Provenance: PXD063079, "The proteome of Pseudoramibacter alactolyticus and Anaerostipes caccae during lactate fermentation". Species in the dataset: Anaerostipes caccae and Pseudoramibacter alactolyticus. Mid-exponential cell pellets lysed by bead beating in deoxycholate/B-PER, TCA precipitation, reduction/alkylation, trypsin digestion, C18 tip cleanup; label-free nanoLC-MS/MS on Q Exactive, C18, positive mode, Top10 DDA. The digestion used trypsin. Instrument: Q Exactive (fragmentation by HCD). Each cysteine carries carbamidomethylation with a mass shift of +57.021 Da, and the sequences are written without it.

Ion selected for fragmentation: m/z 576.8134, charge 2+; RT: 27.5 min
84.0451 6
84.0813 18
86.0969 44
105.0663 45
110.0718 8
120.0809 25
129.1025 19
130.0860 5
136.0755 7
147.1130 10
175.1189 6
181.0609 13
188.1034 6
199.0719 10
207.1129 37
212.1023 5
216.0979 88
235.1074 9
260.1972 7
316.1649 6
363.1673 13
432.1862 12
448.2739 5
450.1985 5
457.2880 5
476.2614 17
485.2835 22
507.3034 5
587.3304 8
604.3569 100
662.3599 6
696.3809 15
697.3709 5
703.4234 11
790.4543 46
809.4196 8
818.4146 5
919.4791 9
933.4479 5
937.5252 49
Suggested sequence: SQFSVPGFRK (high, 99%)
Modified residues: none | Molecular formula: C53H81N15O14 | Calculated mass: 1151.6087 Da | Matched intensity: 66% | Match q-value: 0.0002 | Source protein: Trigger factor (tig, B0MBM3) | Neutral mass: 1151.612 Da | Order not shown by the fragments: S1-Q2, G7-R9
Annotated peaks: 84.0451 immonium Q-17, 84.0813 immonium K-17, 120.0809 immonium F, 129.1025 y1-18, 130.0860 y1-17, 147.1130 y1, 188.1034 a2, 199.0719 b2-17, 207.1129 int(FS-28), 216.0979 b2, 235.1074 int(FS), 363.1673 b3, 432.1862 b4-18, 450.1985 b4, 507.3034 y4, 587.3304 y5-17, 604.3569 y5, 703.4234 y6, 790.4543 y7, 937.5252 y8